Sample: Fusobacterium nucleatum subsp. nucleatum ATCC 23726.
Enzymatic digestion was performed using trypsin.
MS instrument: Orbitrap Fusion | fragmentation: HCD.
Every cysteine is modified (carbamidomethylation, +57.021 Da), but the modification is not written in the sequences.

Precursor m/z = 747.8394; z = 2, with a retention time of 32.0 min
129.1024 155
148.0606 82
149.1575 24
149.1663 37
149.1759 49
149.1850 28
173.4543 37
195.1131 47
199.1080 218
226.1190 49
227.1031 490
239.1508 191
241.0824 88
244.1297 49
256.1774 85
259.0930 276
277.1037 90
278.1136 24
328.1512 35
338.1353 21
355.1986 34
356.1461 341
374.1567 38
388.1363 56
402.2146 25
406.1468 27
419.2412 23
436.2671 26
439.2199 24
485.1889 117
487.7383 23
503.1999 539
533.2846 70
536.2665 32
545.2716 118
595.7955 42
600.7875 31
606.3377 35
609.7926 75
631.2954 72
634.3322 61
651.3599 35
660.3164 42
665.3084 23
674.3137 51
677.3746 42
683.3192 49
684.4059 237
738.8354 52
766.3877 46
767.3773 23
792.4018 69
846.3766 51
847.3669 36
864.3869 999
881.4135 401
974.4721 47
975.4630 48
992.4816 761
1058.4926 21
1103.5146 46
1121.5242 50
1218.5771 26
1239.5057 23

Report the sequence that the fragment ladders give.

The neutral mass of the precursor (m/z 747.8394, 2+) is 1493.664 Da.

Series: y; read from: C-terminus; start: water plus a proton (19.018):
y1 148.0606: +129.0428 = E
y2 277.1037: +129.0431 = E
y3 406.1468: +129.0431 = E
y4 503.1999: +97.0531 = P
y5 631.2954: +128.0955 = K
y? 1239.5057: +608.2103 = a gap, left open
From the end of the y ladder to the whole peptide (MH+): 255.17 = a gap consistent with R + V

b series (read from the N-terminus; start 1.007, a proton):
b2 256.1774: +255.1701 = a gap consistent with R + V
b3 419.2412: +163.0638 = Y
b4 533.2846: +114.0434 = N
b5 634.3322: +101.0476 = T
b7 864.3869: +230.0547 = a mass that would fit D + D
b8 992.4816: +128.0947 = K
b10 1218.5771: +226.0955 = a gap consistent with E + P
The last b ion falls 258.08 short of MH+ minus water, which corresponds to a mass that would fit E + E

Sequence with mass gaps: [255.1701 Da]YNT[230.0547 Da]KPEEE.

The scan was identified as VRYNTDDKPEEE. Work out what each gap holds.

- VR: calculated 255.170, observed 255.1701
- DD: calculated 230.054, observed 230.0547
The whole peptide comes to 1493.663 Da, against 1493.664 measured.

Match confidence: 0.99
Fragment matches: 148.06 (y1); 277.10 (y2); 406.15 (y3); 503.20 (y4); 631.30 (y5); 1239.51 (y10); 256.18 (b2); 419.24 (b3); 533.28 (b4); 634.33 (b5); 864.39 (b7); 992.48 (b8); 545.27 (b9²⁺); 1218.58 (b10); 609.79 (b10²⁺); 674.31 (b11²⁺); 259.09 (y2-H2O); 388.14 (y3-H2O); 485.19 (y4-H2O); 239.15 (b2-NH3); 402.21 (b3-NH3); 846.38 (b7-H2O); 847.37 (b7-NH3); 974.47 (b8-H2O); 975.46 (b8-NH3); 487.74 (b8-H2O²⁺); 536.27 (b9-H2O²⁺); 600.79 (b10-H2O²⁺); 665.31 (b11-H2O²⁺); 606.34 (a5); 738.84 (prec-H2O²⁺); 199.11 (int. PE-CO); 227.10 (int. PE); 244.13 (int. DK); 278.11 (int. YN); 338.14 (int. PEE-H2O); 355.20 (int. KPE); 356.15 (int. PEE)